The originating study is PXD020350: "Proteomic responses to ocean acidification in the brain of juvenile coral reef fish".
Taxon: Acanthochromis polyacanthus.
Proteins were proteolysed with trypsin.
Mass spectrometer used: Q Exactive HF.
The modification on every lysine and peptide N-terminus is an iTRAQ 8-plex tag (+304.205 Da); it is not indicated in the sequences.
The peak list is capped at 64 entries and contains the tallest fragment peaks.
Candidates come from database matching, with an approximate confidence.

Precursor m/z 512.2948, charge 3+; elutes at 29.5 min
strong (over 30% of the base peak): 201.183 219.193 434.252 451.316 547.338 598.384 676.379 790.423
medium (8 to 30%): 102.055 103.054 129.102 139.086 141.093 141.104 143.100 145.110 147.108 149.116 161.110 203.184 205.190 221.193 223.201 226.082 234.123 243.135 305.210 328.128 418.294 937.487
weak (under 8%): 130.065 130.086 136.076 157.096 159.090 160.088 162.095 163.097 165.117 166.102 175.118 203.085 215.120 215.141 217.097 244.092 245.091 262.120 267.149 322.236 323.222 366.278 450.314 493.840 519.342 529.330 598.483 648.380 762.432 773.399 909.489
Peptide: ELENFFK (secure, 99%)
Calculated monoisotopic mass: 1533.8653 Da
Cleavages seen: 6 of 6
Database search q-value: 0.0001
Source protein: Calbindin 2b (A0A3Q1GA60)
Residues: 40-46
Organism: Acanthochromis polyacanthus
Annotation:
* 102.055 = imm(E)
* 226.082 = internal EN-H2O
* 234.123 = internal NF-CO
* 243.135 = internal LE
* 244.092 = internal EN
* 262.120 = internal NF
* 305.210 = tag ion
* 434.252 = b1+
* 451.316 = y1+
* 519.342 = a2+
* 529.330 = b2-H2O+
* 547.338 = b2+
* 598.384 = y2+
* 648.380 = a3+
* 676.379 = b3+
* 773.399 = b4-NH3+
* 790.423 = b4+
* 909.489 = a5+
* 937.487 = b5+